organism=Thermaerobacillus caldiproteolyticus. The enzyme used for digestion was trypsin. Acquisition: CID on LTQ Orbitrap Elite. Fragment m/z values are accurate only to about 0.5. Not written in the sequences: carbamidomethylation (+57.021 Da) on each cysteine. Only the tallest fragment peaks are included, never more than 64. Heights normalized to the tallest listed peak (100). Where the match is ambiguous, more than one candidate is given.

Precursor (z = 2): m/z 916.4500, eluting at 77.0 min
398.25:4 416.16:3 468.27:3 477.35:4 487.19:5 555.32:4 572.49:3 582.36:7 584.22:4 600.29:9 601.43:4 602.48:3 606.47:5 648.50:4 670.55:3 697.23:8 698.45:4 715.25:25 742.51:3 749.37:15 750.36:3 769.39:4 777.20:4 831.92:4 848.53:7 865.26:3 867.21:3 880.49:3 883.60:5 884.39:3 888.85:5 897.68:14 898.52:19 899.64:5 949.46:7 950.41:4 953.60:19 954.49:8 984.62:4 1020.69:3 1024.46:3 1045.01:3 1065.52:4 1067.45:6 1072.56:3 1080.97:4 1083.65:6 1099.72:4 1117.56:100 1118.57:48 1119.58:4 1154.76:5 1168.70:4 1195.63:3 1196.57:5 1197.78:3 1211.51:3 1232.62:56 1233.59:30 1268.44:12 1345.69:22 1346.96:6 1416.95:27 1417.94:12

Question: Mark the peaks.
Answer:
* 398.25 = b5-H2O
* 416.16 = b5
* 487.19 = b6
* 582.36 = b7-H2O
* 600.29 = b7
* 601.43 = b7+i
* 697.23 = b8-H2O
* 715.25 = b8
* 749.37 = y7
* 750.36 = y7+i
* 848.53 = y8
* 949.46 = y9
* 950.41 = y9+i
* 1065.52 = b12-H2O
* 1083.65 = b12
* 1117.56 = y11
* 1118.57 = y11+i
* 1232.62 = y12
* 1233.59 = y12+i
* 1345.69 = y13

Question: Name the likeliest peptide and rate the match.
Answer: GGDSVALDPATVTDGESLK (confidence 99%)

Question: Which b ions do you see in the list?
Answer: b5, b6, b7, b8 and b12.

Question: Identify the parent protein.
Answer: Peptide/nickel transport system substrate-binding protein (HNR31_003347, A0A7V9Z9G4), residues 46 to 64.

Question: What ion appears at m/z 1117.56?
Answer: You are looking at y11 at m/z 1117.56, which corresponds to the last 11 residues (PATVTDGESLK), charge 1+.